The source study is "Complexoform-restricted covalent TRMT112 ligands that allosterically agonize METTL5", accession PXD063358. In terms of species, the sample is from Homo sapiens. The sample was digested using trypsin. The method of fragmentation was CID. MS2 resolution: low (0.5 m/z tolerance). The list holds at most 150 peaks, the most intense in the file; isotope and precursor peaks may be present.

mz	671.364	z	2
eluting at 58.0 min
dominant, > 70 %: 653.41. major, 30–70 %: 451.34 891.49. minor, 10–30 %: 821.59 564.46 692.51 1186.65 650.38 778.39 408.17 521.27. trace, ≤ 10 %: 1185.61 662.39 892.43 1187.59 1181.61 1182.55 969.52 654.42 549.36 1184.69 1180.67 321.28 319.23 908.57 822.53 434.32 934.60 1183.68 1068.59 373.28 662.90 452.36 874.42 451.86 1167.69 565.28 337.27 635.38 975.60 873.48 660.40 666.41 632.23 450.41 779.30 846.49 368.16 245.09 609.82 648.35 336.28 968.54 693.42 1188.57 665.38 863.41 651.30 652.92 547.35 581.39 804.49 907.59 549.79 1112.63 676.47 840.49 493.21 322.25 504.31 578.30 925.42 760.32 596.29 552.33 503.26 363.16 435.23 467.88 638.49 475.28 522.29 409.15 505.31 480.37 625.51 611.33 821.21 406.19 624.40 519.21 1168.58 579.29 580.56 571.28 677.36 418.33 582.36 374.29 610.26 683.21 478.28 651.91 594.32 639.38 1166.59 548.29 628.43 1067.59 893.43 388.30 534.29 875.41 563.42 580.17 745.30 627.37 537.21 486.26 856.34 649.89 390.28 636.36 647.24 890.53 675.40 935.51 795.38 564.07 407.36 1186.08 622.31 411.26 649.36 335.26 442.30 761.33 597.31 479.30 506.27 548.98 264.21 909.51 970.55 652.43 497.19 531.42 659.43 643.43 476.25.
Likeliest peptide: DEYIEQLK(tmtpro)
Posterior probability: 99%
Modified residues: a TMTpro tag on K8 | Chemical formula: C54[13C]7H97N11[15N]2O20 | Explained intensity: 43% | Bond coverage: 6 of 7 | Protein: Cytoskeleton-associated protein 5 (CKAP5, Q14008) | Species: Homo sapiens | Neutral mass: 1340.713 Da
Peaks accounted for: 245.09 (b2); 408.17 (b3); 409.15 (b3 isotope); 434.32 (y1-NH3); 435.23 (y1-NH3 isotope); 451.34 (y1); 521.27 (b4); 522.29 (b4 isotope); 549.36 (y6++); 564.46 (y2); 565.28 (y2 isotope); 632.23 (b5-H2O); 650.38 (b5); 651.30 (b5 isotope); 662.39 (precursor-H2O++); 692.51 (y3); 693.42 (y3 isotope); 778.39 (b6); 779.30 (b6 isotope); 821.59 (y4); 822.53 (y4 isotope); 873.48 (b7-H2O); 874.42 (b7-NH3); 875.41 (b7-NH3 isotope); 891.49 (b7); 892.43 (b7 isotope); 934.60 (y5); 935.51 (y5 isotope)